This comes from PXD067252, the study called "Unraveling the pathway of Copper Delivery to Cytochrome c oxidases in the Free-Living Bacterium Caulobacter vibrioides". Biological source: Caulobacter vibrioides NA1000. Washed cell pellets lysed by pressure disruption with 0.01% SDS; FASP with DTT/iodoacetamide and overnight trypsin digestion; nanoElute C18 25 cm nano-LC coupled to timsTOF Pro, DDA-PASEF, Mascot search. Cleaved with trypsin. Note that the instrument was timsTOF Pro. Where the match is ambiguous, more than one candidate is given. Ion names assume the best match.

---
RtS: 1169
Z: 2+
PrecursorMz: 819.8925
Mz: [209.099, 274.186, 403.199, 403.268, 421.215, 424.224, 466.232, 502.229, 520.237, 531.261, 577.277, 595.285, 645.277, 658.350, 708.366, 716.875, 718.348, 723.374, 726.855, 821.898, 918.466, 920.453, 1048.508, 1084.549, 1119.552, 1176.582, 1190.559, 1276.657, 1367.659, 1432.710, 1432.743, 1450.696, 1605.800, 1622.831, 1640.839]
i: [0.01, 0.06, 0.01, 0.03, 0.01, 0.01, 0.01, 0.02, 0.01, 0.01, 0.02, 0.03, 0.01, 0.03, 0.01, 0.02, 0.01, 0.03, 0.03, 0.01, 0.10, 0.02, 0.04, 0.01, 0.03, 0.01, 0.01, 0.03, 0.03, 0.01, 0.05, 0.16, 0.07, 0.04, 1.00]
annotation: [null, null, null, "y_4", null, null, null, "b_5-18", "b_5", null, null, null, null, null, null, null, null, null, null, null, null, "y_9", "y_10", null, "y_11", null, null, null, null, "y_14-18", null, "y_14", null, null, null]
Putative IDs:
* STPYAAQMAAEDAGKK (confidence 90%)
Modified residues: none
Matched intensity: 16%
Cleavages seen: 5 of 15
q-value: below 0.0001
Organism: Caulobacter vibrioides